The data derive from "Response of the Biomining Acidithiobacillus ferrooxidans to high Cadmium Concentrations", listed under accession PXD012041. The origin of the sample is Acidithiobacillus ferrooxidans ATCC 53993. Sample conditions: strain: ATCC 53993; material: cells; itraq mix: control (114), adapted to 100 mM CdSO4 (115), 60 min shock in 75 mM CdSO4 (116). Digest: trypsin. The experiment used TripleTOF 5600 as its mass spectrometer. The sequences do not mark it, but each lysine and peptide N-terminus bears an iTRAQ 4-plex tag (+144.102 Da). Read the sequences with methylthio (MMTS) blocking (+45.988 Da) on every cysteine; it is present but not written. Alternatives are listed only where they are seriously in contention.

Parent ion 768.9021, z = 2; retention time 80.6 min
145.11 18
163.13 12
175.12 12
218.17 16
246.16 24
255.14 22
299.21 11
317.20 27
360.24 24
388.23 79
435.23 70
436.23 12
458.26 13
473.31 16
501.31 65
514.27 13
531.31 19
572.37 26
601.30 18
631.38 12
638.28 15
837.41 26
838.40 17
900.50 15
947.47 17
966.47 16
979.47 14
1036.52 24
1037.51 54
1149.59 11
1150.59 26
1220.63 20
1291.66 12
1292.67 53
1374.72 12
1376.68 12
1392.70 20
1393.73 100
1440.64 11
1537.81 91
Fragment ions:
y(1) 175.12
y(3) 435.23
y(7) 837.41
y(9) 1036.52
y(10) 1149.59
y(11) 1220.63
y(12) 1291.66
b(1) 246.16
b(2) 317.20
b(3) 388.23
b(4) 501.31
y(2)-NH3 255.14
y(8)-H2O 947.47
a(3) 360.24
intact tag 145.11
Candidates, best first: {"TAALAQSLSDYPR": 0.99}
Elemental formula: C64[13C]3H109N18[15N]O22; Calculated monoisotopic mass: 1535.8066 Da; Explained intensity: 42%; Backbone bonds with an ion: 7 of 12; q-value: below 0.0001; From protein: Uptake hydrogenase large subunit (DN052_12625, A0A2W1KLW4); Order not shown by the fragments: A5-Q6, S7-D10, Y11-P12